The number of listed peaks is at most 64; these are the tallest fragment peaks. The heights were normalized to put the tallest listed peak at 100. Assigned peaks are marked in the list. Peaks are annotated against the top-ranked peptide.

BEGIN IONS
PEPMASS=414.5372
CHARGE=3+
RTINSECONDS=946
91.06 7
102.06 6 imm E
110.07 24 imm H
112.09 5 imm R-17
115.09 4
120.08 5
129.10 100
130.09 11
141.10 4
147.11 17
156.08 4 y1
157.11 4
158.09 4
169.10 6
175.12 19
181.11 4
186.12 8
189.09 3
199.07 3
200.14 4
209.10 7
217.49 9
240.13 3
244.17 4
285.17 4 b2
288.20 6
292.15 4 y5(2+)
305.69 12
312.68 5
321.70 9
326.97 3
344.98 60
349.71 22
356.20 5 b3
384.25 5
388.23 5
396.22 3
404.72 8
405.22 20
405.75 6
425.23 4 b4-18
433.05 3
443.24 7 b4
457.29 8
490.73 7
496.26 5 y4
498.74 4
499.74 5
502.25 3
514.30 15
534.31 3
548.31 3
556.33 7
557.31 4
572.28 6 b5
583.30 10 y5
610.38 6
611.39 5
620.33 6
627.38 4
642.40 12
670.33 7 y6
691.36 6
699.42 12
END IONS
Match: RQASESSSRPH
Probability: 0.90
Modifications: none; Monoisotopic mass: 1240.5909 Da; Precursor error: -0.9 ppm; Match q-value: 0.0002; From protein: Uridine-cytidine kinase 2 (Uck2, Q99PM9); Location: 251-261; Protein's organism: Mus musculus; Observed mass: 1240.590 Da; Order not fixed by the main ion series: R1-Q2, S8-P10

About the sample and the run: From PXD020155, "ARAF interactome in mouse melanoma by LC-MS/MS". The origin of the sample is Mus musculus. Sample details: strain: NRAS-mutated mouse melanoma cells; material: cultured melanoma cells; medium: HAM F-12 with 10% fetal bovine serum; extract: anti-ARAF immunoprecipitation, on-bead tryptic digest. The sample was digested using trypsin. MS instrument: Q Exactive HF-X | fragmentation: HCD.